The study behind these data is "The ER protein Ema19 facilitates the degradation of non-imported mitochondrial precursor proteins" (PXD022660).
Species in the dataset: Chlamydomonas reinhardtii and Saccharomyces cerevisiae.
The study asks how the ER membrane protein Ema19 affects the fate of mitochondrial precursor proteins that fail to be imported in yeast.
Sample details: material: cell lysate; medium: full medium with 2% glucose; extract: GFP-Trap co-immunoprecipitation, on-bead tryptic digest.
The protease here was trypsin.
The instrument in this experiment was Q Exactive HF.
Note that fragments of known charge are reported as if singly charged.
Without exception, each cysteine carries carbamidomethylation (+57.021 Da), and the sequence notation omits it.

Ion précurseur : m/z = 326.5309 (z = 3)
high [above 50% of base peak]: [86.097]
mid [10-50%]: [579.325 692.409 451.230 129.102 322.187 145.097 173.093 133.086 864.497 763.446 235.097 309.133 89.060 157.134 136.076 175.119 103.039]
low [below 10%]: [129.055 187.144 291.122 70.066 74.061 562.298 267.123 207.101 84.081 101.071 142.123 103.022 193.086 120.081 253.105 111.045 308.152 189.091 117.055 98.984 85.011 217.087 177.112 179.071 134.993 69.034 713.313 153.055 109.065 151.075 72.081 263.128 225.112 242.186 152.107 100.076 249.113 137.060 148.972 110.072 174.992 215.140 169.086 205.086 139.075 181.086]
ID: LTALKEFR
Confidence in the match: confident
Alternative assignments: none
Modifications: none | Formula: C45H76N12O12 | Calculated monoisotopic mass: 976.5706 Da | Precursor mass error: +0.3 ppm | Source protein: Endoplasmic reticulum transmembrane helix translocase (SPF1, P39986) | Location: 240-247 | Protein's organism: Saccharomyces cerevisiae | Precursor neutral mass: 976.571 Da | Order not shown by the fragments: none
Fragment matches: 74.061 immonium T, 84.081 immonium K-NH3, 86.097 immonium L/I, 120.081 immonium F, 145.097 int TA-CO, 173.093 int TA, 175.119 y1, 187.144 a2, 215.140 b2, 242.186 int LK, 322.187 y2, 451.230 y3, 562.298 y4-NH3, 579.325 y4, 692.409 y5, 763.446 y6, 864.497 y7